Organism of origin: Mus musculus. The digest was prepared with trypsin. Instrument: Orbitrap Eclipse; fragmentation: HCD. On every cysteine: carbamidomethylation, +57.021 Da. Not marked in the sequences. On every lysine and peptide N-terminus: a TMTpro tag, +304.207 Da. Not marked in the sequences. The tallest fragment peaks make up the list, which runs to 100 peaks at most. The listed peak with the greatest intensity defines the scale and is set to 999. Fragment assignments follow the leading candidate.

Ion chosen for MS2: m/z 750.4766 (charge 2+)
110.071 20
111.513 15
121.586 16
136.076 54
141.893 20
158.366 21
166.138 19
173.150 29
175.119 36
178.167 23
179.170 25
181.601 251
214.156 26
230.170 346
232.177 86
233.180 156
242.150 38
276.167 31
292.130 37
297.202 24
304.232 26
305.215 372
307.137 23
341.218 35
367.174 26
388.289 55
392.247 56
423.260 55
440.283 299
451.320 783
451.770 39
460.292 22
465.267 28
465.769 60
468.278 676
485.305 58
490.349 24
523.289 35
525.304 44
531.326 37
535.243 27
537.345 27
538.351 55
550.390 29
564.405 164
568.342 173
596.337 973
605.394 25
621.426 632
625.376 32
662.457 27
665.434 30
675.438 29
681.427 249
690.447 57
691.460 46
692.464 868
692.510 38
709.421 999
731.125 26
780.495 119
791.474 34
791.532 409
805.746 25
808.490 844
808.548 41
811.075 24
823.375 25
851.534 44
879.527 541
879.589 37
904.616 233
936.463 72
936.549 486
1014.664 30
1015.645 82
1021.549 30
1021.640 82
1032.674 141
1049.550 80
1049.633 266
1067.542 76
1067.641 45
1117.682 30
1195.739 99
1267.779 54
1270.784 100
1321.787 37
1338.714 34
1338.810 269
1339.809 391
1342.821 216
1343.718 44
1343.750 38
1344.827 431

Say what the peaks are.
- y1, 451.320
- y2, 564.405
- y3, 621.426
- y4, 692.464
- y5, 791.532
- y6, 904.616
- y7, 1032.674
- b1, 468.278
- b2, 596.337
- b3, 709.421
- b4, 808.490
- b5, 879.527
- b6, 936.549
- b7, 1049.633
- y4-NH3, 675.438
- y7-NH3, 1015.645
- a1, 440.283
- a2, 568.342
- a3, 681.427
- a4, 780.495
- a5, 851.534
- a7, 1021.640
- int(QL-CO), 214.156
- int(QL), 242.150
- int(QLV), 341.218
- Imm-Y, 136.076
- cleaved tag, 305.215

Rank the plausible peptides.
YQLVAGIK (high)

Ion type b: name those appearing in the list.
b1, b2, b3, b4, b5, b6 and b7.

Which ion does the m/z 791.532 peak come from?
m/z: 791.532 | Ion: y5 | Description: the last 5 residues (VAGIK), charge 1+